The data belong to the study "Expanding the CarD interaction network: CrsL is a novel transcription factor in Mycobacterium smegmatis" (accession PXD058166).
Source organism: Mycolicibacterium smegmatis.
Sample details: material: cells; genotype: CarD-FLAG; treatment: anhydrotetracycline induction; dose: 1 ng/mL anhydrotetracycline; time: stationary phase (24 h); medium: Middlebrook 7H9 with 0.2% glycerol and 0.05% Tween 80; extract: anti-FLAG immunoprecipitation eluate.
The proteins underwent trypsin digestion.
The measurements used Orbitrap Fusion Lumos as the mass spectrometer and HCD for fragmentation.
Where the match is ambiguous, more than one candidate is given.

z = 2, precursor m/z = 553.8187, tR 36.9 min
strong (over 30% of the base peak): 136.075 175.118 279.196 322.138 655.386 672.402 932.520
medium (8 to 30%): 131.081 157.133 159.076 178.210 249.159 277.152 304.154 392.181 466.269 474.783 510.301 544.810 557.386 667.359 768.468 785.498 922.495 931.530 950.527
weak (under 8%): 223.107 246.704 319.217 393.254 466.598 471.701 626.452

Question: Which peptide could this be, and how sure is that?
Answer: SAYLDLLRR (secure)

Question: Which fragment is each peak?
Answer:
279.196	y4(2+)
136.075	imm. Y
175.118	y1
322.138	b3
932.520	b8
655.386	y5-NH3
474.783	y7(2+)
768.468	y6-NH3
557.386	y4
159.076	b2
931.530	y7-NH3
131.081	a2
544.810	precursor-H2O(2+)
249.159	internal YL-CO
510.301	y8(2+)
785.498	y6
277.152	internal YL
466.269	y7-NH3(2+)
392.181	internal YLD
393.254	y6(2+)